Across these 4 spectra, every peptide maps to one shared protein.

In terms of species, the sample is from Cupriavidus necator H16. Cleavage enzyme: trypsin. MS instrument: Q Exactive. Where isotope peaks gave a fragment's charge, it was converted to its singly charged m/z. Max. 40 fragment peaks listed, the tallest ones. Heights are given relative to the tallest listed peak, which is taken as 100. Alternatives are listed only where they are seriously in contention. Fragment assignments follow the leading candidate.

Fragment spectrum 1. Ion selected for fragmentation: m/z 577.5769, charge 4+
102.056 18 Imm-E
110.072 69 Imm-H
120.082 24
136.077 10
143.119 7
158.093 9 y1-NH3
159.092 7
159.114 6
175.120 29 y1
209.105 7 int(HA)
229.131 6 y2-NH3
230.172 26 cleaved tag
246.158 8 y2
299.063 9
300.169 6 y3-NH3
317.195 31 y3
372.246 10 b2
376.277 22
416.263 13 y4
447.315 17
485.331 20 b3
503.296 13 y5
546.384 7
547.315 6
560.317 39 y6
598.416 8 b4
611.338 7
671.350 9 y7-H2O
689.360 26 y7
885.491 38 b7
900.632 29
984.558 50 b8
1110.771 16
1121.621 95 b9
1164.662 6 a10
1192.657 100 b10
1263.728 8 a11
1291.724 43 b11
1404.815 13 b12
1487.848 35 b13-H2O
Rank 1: [TMT6plex]-AALIGDDVHAVLTLEGSVAAR (99%)

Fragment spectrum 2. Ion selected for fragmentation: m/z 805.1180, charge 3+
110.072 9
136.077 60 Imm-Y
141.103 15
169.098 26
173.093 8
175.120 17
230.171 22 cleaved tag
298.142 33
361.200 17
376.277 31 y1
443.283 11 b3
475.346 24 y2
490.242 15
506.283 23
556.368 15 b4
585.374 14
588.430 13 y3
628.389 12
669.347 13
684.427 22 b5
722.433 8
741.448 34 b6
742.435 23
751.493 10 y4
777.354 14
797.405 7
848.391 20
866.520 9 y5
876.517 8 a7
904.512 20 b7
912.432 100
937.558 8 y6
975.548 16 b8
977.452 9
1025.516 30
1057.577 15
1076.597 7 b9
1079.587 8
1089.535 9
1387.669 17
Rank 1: [TMT6plex]-AAALQGYATATDLADYLVK[TMT6plex] (99%)

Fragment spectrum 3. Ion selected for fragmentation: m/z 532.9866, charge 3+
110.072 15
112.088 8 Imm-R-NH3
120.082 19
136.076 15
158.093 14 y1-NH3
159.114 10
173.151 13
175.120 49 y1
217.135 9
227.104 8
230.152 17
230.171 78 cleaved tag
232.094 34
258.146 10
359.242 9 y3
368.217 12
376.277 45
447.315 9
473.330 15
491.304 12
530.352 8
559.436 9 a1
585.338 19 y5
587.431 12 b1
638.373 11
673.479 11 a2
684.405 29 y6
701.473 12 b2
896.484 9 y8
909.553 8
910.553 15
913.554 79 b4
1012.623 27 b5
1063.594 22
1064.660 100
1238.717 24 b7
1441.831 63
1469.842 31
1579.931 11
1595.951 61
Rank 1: [TMT6plex]-K[TMT6plex]NPDVPELAR (99%)

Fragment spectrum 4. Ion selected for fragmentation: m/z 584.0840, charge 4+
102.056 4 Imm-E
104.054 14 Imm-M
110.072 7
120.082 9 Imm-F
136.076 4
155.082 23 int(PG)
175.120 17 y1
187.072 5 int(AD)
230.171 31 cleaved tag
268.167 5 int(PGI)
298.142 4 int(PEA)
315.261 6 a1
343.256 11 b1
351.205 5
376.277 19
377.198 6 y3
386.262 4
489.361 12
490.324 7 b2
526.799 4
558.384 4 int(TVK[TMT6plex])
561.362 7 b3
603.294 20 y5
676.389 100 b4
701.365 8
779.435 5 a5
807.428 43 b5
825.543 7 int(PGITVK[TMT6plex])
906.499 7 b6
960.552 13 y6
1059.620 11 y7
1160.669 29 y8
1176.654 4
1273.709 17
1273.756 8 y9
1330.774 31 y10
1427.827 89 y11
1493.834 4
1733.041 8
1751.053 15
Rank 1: [TMT6plex]-IFADMVPGITVK[TMT6plex]PEAMR (99%)

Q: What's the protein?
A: Argininosuccinate lyase (argH, Q0K7M0).

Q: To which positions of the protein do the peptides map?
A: KNPDVPELAR (292-301), IFADMVPGITVKPEAMR (349-365), AAALQGYATATDLADYLVK (366-384), AALIGDDVHAVLTLEGSVAAR (428-448).

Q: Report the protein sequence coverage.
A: Covered residues: 67/472 (14%).